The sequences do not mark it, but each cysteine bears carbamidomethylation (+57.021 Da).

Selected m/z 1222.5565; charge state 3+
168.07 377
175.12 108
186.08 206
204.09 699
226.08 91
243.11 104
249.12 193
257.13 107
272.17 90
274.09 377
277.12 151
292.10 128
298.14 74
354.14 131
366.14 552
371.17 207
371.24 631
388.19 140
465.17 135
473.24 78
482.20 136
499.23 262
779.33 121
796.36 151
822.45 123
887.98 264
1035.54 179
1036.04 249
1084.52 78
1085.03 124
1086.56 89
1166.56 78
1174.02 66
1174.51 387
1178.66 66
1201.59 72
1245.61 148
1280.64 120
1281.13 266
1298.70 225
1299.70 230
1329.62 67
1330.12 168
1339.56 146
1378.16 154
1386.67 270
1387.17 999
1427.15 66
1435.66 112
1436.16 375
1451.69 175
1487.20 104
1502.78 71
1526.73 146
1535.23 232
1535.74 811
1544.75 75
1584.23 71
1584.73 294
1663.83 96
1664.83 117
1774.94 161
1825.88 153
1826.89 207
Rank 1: unknown
Neutral mass: 3664.648 Da

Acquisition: Species in the dataset: Saccharomyces cerevisiae and Homo sapiens. Experimental condition: extract: phosphopeptides (Fe(III)-IMAC enrichment). Which instrument? Orbitrap Fusion Lumos.